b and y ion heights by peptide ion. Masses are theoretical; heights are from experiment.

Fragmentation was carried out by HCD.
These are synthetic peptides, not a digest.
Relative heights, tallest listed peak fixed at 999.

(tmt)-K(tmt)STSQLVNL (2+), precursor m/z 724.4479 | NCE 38
246.145 70 [y2]
431.774 80 [b4^2]
495.803 999 [b5^2]
552.345 889 [b6^2]
587.428 30 [b1]
601.879 340 [b7^2]
658.901 180 [b8^2]
775.508 10 [b3]
862.540 20 [b4]
990.598 80 [b5]
1103.682 60 [b6]
1202.751 20 [b7]

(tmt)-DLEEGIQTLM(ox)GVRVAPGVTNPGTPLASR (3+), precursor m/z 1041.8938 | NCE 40
175.119 509 [y1]
262.151 94 [y2]
333.188 94 [y3]
345.197 999 [b1]
351.201 38 [y7^2]
458.281 339 [b2]
543.325 471 [y5]
587.324 679 [b3]
633.844 57 [y13^2]
644.373 57 [y6]
669.362 38 [y14^2]
701.394 57 [y7]
716.366 509 [b4]
773.388 942 [b5]
796.947 57 [y16^2]
798.447 603 [y8]
844.448 38 [b13^2]
846.481 57 [y17^2]
874.992 264 [y18^2]
886.472 829 [b6]
893.982 38 [b14^2]
912.490 189 [y9]
929.501 151 [b15^2]
1006.538 170 [b17^2]
1013.537 226 [y10]
1014.531 773 [b7]
1112.606 57 [y11]
1115.578 283 [b8]
1163.617 113 [b20^2]
1169.627 113 [y12]
1204.658 38 [y24^2]
1228.662 151 [b9]
1266.680 811 [y13]
1337.717 358 [y14]
1431.765 38 [b26^2]
1436.786 245 [y15]

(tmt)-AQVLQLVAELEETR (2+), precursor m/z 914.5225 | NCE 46
175.119 380 [y1]
276.167 460 [y2]
301.207 659 [b1]
405.209 130 [y3]
429.266 999 [b2]
528.334 539 [b3]
534.252 40 [y4]
641.418 330 [b4]
647.336 140 [y5]
769.477 410 [b5]
776.378 20 [y6]
847.416 50 [y7]
882.561 120 [b6]
946.484 40 [y8]
981.629 30 [b7]
1052.667 10 [b8]
1059.568 30 [y9]
1187.627 30 [y10]
1300.711 40 [y11]
1399.779 10 [y12]

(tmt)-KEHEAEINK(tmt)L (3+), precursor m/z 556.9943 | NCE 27
312.687 350 [b3^2]
377.208 809 [b4^2]
412.727 490 [b5^2]
477.248 999 [b6^2]
487.308 200 [b2]
489.360 110 [y2]
533.790 470 [b7^2]
590.812 130 [b8^2]
591.838 130 [y8^2]
603.403 579 [y3]
624.367 110 [b3]
716.487 350 [y4]
845.529 260 [y5]
916.567 310 [y6]
1045.609 80 [y7]

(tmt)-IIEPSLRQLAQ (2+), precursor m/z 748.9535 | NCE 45
147.076 40 [y1]
343.254 999 [b1]
456.338 450 [b2]
519.829 80 [b7^2]
583.858 30 [b8^2]
585.381 889 [b3]
615.357 80 [y5]
640.400 20 [b9^2]
682.434 60 [b4]
728.441 50 [y6]
769.466 340 [b5]
815.473 30 [y7]
882.550 120 [b6]
912.526 649 [y8]
1038.651 20 [b7]
1041.569 70 [y9]
1154.653 130 [y10]

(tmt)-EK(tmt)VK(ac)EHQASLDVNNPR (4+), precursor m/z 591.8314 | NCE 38
175.119 80 [y1]
272.172 260 [y2]
386.215 60 [y3]
408.273 60 [b3^2]
417.920 500 [b6^3]
460.606 809 [b7^3]
484.285 280 [b8^3]
493.326 300 [b4^2]
500.258 300 [y4]
513.296 70 [b9^3]
557.847 999 [b5^2]
589.333 120 [b11^3]
599.326 549 [y5]
626.377 789 [b6^2]
714.353 579 [y6]
827.437 260 [y7]
914.469 599 [y8]
985.506 470 [y9]

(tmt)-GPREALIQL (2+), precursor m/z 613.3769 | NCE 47
132.102 410 [y1]
260.160 120 [y2]
287.192 410 [b1]
335.198 769 [b4^2]
370.716 999 [b5^2]
384.244 40 [b2]
427.258 669 [b6^2]
483.800 170 [b7^2]
540.346 60 [b3]
547.830 50 [b8^2]
669.388 150 [b4]
740.425 270 [b5]
853.509 290 [b6]
966.593 50 [b7]

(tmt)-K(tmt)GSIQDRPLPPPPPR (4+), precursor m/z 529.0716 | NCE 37
175.119 182 [y1]
282.169 45 [y5^2]
330.695 136 [y6^2]
366.244 45 [b3^2]
415.256 363 [b7^3]
422.786 91 [b4^2]
466.277 182 [y4]
485.301 999 [b9^3]
486.816 136 [b5^2]
513.814 182 [y9^2]
517.652 227 [b10^3]
544.329 318 [b6^2]
550.003 227 [b11^3]
563.330 182 [y5]
582.354 91 [b12^3]
622.380 45 [b7^2]
660.383 318 [y6]
763.926 45 [y14^2]
870.520 227 [y8]

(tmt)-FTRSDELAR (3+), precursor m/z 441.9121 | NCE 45
175.119 999 [y1]
246.156 260 [y2]
317.697 110 [b3^2]
359.240 250 [y3]
361.213 30 [b4^2]
377.239 390 [b1]
418.727 739 [b5^2]
423.725 10 [y7^2]
474.249 40 [y8^2]
478.286 150 [b2]
483.248 120 [b6^2]
488.283 330 [y4]
603.310 100 [y5]
690.342 200 [y6]
836.446 20 [b5]
965.489 20 [b6]

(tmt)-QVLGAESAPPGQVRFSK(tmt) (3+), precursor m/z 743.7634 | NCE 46
120.081 10 [imm(F)]
358.229 999 [b1]
376.276 100 [y1]
457.297 460 [b2]
463.308 120 [y2]
497.306 10 [y6^2]
570.381 190 [b3]
574.343 30 [y8^2]
610.376 150 [y3]
622.869 110 [y9^2]
627.403 260 [b4]
658.388 10 [y10^2]
698.440 160 [b5]
701.904 20 [y11^2]
766.477 20 [y4]
810.457 20 [b14^2]
827.482 130 [b6]
830.454 10 [y14^2]
914.514 70 [b7]
985.552 30 [b8]
1050.626 10 [y7]
1147.678 50 [y8]
1244.731 110 [y9]
1315.768 20 [y10]
1402.800 30 [y11]

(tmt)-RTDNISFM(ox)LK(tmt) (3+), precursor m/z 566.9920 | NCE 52
193.639 50 [b1^2]
244.163 30 [b2^2]
301.677 999 [b3^2]
358.698 260 [b4^2]
376.276 290 [y1]
415.240 30 [b5^2]
458.756 40 [b6^2]
487.319 30 [b2]
489.360 120 [y2]
602.346 110 [b3]
716.389 80 [b4]
916.505 10 [b6]

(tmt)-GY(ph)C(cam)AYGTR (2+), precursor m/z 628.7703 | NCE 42
175.119 999 [y1]
276.167 160 [y2]
287.192 110 [b1]
333.188 270 [y3]
496.251 160 [y4]
530.221 180 [b2]
567.289 140 [y5]
690.252 370 [b3]
727.319 40 [y6]
761.289 509 [b4]
924.352 90 [b5]
981.374 110 [b6]

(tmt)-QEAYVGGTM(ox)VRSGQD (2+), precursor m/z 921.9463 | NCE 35
262.103 60 [y2]
358.229 779 [b1]
406.157 40 [y4]
487.271 929 [b2]
558.308 809 [b3]
562.258 140 [y5]
661.326 120 [y6]
719.372 80 [b11^2]
721.372 999 [b4]
808.362 50 [y7]
820.440 749 [b5]
855.428 130 [b14^2]
877.462 230 [b6]
934.483 140 [b7]
1023.452 210 [y10]
1035.531 210 [b8]
1122.521 90 [y11]
1182.566 70 [b9]
1281.635 50 [b10]
1285.584 80 [y12]
1356.621 130 [y13]
1485.664 70 [y14]

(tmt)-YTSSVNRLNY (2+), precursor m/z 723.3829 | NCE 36
182.081 90 [y1]
296.124 130 [y2]
393.234 629 [b1]
494.281 300 [b2]
519.282 270 [b7^2]
527.270 60 [y9^2]
565.309 100 [y4]
581.313 340 [b3]
632.846 110 [b9^2]
668.345 999 [b4]
679.352 140 [y5]
767.414 699 [b5]
778.421 70 [y6]
865.453 190 [y7]
881.457 430 [b6]
952.485 240 [y8]
1053.532 400 [y9]